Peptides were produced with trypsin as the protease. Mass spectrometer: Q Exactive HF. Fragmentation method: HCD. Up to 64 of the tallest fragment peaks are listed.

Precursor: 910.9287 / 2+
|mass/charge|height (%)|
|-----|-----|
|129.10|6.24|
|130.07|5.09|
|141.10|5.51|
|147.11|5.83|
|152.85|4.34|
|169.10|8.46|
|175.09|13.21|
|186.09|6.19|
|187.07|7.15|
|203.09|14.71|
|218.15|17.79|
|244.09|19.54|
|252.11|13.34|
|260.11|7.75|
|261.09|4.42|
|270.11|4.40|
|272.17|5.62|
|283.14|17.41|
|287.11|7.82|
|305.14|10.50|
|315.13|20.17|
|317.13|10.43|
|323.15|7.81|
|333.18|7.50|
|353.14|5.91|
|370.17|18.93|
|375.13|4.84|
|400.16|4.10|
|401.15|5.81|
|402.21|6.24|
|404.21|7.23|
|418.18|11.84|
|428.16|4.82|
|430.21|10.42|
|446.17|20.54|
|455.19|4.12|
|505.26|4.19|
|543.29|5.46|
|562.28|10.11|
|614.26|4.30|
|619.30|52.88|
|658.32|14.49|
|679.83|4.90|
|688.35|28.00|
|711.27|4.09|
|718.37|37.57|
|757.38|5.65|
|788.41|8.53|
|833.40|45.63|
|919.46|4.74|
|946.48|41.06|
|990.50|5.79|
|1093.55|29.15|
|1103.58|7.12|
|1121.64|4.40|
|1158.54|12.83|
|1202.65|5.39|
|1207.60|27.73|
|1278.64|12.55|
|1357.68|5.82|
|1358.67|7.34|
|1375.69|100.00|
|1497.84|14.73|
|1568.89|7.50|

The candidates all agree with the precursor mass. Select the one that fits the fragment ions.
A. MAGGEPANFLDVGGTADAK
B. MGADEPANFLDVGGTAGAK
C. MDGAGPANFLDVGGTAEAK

A
b and y ions matched: 20 for A, 4 for B and 3 for C.

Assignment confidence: very strong
Ion assignments: y1-H2O at 129.10, PA-CO internal at 141.10, y1 at 147.11, PA internal at 169.10, a2 at 175.09, AN internal at 186.09, GE internal at 187.07, b2 at 203.09, y2 at 218.15, GGE internal at 244.09, b3 at 260.11, PAN internal at 283.14, AGGE internal at 315.13, b4 at 317.13, y3 at 333.18, y4 at 404.21, a5 at 418.18, b5-H2O at 428.16, PANF internal at 430.21, b5 at 446.17, y5 at 505.26, PANFL internal at 543.29, y6 at 562.28, b7 at 614.26, y7 at 619.30, PANFLD internal at 658.32, y14-NH3++ at 679.83, y14++ at 688.35, b8-NH3 at 711.27, y8 at 718.37, y9 at 833.40, y10 at 946.48, y11 at 1093.55, y12 at 1207.60, y13 at 1278.64, y14-H2O at 1357.68, y14-NH3 at 1358.67, y14 at 1375.69